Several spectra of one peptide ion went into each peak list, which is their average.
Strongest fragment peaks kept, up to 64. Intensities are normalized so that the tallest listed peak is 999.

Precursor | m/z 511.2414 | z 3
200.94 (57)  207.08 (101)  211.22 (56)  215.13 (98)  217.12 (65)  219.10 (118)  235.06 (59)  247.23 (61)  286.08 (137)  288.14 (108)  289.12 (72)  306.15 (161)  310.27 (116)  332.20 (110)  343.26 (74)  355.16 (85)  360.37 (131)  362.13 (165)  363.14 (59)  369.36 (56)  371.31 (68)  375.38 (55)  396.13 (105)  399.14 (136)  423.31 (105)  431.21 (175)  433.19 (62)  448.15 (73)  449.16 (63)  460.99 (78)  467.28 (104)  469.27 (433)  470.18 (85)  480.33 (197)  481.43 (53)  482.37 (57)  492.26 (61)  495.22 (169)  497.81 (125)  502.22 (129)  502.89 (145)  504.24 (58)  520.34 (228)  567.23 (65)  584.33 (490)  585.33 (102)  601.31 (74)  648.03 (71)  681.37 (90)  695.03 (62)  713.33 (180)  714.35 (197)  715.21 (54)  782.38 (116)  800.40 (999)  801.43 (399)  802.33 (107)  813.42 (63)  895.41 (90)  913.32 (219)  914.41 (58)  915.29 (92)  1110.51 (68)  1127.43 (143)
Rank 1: ASFVDVLSEDYMR
How sure: 0.99
Chemical formula: C67H102N16O23S; Intensity explained: 54%; Bond coverage: 7 of 12; Protein match: Glutathione transport system permease protein GsiC (gsiC, P75798); Position in protein: 194-206; Species: Escherichia coli; Stretches of unproven order: A1-V4, Y11-R13
Labelled peaks:
- 469.27: y3
- 235.06: y3(2+)
- 584.33: y4
- 713.33: y5
- 800.40: y6
- 913.32: y7
- 1127.43: y9
- 520.34: b5
- 310.27: b6(2+)
- 567.23: y4-NH3
- 782.38: y6-H2O
- 895.41: y7-H2O
- 497.81: y8-H2O(2+)
- 1110.51: y9-NH3
- 502.22: b5-H2O
- 601.31: b6-H2O
- 492.26: a5
- 288.14: b3-H2O or y2-H2O
- 306.15: y2 or b3
- 470.18: y3 13C
- 585.33: y4 13C
- 801.43: y6 13C
- 914.41: y7 13C

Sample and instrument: Taxonomy: Escherichia coli. Ions fragmented via HCD. The fragment scans are low resolution (about ±0.5 m/z).